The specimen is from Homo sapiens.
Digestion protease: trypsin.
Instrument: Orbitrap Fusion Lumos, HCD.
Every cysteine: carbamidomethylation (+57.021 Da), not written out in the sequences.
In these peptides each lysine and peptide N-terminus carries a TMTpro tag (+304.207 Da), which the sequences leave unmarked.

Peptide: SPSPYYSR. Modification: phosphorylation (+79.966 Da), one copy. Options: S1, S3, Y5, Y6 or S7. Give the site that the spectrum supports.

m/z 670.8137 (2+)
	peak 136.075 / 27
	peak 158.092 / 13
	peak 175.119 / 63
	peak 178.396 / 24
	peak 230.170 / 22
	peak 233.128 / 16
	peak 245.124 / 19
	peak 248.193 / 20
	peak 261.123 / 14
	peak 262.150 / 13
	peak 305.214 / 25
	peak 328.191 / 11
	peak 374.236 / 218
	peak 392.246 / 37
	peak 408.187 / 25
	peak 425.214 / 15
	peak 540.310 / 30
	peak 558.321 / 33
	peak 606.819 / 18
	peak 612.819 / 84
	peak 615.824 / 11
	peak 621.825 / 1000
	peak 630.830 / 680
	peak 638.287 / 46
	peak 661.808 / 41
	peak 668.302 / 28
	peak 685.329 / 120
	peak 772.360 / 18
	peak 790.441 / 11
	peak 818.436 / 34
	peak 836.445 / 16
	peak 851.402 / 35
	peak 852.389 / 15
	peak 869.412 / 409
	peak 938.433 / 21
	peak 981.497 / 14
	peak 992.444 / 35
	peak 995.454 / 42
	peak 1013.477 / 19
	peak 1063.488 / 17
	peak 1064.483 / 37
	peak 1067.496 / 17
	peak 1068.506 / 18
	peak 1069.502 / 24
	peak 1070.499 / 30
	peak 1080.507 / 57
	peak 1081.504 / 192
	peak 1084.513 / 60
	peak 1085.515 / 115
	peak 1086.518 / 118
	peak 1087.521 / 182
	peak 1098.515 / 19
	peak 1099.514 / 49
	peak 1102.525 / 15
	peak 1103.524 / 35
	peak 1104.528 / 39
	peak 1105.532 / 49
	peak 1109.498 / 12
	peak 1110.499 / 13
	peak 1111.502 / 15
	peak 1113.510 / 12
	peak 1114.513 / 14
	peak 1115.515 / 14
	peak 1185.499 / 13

With the modification on S1 there is a fit to y6 at 772.360 and y7 at 869.412; with it on S3 there is not. The modification must be on S1, not on Y5, to fit y5 at 685.329, y6 at 772.360 and y7 at 869.412. Take y5 at 685.329, y6 at 772.360 and y7 at 869.412: this evidence fits S1 and not Y6. The answer is S1, corresponding to S(+79.97)PSPYYSR.

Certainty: secure, 99%
Fragment matches:
- immonium Y, 136.075
- y1-NH3, 158.092
- y1, 175.119
- int. PY-CO, 233.128
- y2-NH3, 245.124
- int. PY, 261.123
- y2, 262.150
- whole tag, 305.214
- y3-NH3, 408.187
- y3, 425.214
- b3-H3PO4, 558.321
- parent-H3PO4++, 621.825
- b3-H2O, 638.287
- parent-H2O++, 661.808
- y5-NH3, 668.302
- y5, 685.329
- y6, 772.360
- b5-H3PO4, 818.436
- y7-H2O, 851.402
- y7-NH3, 852.389
- y7, 869.412
- b6-H3PO4, 981.497